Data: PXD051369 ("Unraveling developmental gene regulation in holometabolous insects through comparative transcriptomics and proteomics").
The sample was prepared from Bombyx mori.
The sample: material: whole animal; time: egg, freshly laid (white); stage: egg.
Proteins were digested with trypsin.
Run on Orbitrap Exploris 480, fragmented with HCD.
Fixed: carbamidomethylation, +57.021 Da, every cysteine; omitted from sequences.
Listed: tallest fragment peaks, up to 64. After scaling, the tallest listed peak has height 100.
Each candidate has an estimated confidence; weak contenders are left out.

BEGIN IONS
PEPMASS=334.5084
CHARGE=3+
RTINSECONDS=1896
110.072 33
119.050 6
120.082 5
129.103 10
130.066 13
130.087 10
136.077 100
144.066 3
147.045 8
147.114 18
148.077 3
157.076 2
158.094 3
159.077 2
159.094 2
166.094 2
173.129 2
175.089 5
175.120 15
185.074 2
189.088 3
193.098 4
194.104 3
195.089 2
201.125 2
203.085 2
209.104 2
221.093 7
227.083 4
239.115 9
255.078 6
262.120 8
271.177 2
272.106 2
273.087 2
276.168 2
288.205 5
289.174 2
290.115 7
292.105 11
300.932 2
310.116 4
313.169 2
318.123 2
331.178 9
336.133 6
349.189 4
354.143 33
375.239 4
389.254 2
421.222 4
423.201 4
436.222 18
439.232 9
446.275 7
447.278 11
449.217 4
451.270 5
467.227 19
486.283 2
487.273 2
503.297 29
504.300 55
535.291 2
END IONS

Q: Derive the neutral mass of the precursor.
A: It comes to 1000.503 Da, via (m/z − 1.00728) × 3.

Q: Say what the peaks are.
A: 147.114 (y1), 349.189 (y2), 436.222 (y3), 535.291 (y4), 239.115 (b2), 354.143 (b3), 467.227 (b4), 129.103 (y1-18), 130.087 (y1-17), 331.178 (y2-18), 336.133 (b3-18), 449.217 (b4-18), 439.232 (a4), 110.072 (imm H), 159.094 (imm W)

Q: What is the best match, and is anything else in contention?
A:
1) HTDLVSW[+15.9949]K: 90%